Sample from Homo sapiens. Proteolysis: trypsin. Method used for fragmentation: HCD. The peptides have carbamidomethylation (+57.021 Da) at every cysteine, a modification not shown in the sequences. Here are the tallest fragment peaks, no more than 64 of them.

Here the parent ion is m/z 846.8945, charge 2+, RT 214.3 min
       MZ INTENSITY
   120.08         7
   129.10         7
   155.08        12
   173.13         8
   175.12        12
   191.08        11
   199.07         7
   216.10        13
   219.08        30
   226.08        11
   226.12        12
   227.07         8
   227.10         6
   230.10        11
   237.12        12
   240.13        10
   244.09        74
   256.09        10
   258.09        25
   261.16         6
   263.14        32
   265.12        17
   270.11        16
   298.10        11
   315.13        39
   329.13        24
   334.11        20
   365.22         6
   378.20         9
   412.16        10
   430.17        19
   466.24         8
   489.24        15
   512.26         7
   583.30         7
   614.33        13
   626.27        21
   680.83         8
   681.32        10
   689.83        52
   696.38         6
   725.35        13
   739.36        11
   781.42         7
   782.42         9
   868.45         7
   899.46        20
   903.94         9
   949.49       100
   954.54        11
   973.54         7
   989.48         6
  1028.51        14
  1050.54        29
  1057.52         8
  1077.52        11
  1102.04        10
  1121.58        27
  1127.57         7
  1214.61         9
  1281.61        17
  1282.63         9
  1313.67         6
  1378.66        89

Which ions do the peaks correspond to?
{"y1": 175.12, "y4": 466.24, "y5": 626.27, "y6": 739.36, "y8": 949.49, "y9": 1050.54, "y10": 1121.58, "y11": 1281.61, "y12": 1378.66, "y12++": 689.83, "y13++": 725.35, "b2": 244.09, "b3": 315.13, "y12-H2O++": 680.83, "y12-NH3++": 681.32, "b2-H2O": 226.08, "b2-NH3": 227.07, "b3-NH3": 298.10, "a2": 216.10, "internal PC-CO": 230.10, "internal PC": 258.09, "internal APC": 329.13, "internal PCAT": 430.17, "immonium F": 120.08}

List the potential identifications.
NEAPCATPLICSFGR
Match confidence: near certain
Lower-ranked matches: none close

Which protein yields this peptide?
Headcase protein homolog (HECA, Q9UBI9), residues 90 to 104.